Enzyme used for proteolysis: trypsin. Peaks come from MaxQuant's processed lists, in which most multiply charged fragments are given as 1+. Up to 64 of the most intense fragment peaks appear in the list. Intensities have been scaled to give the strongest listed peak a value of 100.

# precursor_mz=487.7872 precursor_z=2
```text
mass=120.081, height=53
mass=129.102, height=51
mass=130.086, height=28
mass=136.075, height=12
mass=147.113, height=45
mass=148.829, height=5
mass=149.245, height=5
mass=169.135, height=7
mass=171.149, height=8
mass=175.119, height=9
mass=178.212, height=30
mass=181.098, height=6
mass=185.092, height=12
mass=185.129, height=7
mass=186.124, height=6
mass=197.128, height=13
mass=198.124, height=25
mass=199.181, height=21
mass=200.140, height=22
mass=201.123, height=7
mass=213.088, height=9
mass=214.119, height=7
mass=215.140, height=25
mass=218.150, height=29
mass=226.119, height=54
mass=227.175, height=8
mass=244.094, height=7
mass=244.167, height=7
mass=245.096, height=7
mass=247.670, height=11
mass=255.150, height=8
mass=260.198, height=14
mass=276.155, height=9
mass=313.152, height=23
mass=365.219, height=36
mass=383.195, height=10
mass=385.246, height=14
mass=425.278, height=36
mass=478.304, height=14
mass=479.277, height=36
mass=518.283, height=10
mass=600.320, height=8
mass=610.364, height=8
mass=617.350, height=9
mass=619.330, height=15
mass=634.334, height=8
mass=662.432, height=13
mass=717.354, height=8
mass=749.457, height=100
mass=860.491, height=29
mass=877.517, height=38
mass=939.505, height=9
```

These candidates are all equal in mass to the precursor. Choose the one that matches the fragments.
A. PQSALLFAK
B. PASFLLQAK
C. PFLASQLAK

Choice A, PQSALLFAK. How many b and y ions does each candidate match? 9 for A, 3 for B and 4 for C.

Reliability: 0.99
Fragment ions: F immonium = 120.081, y1-H2O = 129.102, y1-NH3 = 130.086, y1 = 147.113, int. AL = 185.129, a2 = 198.124, int. LL-CO = 199.181, y2-H2O = 200.140, y2-NH3 = 201.123, y2 = 218.150, b2 = 226.119, int. LL = 227.175, b3 = 313.152, y3 = 365.219, int. SALL = 385.246, y4 = 478.304, precursor-NH3(2+) = 479.277, b6 = 610.364, y7 = 749.457, y8-NH3 = 860.491, y8 = 877.517